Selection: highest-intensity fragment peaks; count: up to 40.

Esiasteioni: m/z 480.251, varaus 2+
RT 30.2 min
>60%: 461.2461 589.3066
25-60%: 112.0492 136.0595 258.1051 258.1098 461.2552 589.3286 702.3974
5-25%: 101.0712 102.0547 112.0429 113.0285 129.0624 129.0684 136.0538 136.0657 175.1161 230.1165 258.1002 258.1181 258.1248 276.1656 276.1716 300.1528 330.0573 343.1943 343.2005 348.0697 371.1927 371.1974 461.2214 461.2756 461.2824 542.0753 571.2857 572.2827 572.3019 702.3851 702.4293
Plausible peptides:
#1 AGEIQGQTR	confident
Modifications: none | Elemental formula: C38H66N14O15 | Calculated monoisotopic mass: 958.4832 Da | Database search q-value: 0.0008 | Measured neutral mass: 958.487 Da
Fragment annotation: 589.3066 y5 | 461.2461 y4 | 258.1098 b3 | 702.3851 y6 | 371.1927 b4 | 572.2827 y5-NH3 | 343.2005 a4 | 129.0684 b2 | 276.1656 y2 | 571.2857 y5-H2O | 101.0712 a2 | 102.0547 imm(E) | 175.1161 y1 | 230.1165 a3 | 300.1528 int(GEI)

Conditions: The specimen is from Chlamydomonas reinhardtii. Proteins were cut into peptides with trypsin. Spectra were acquired on TripleTOF 5600.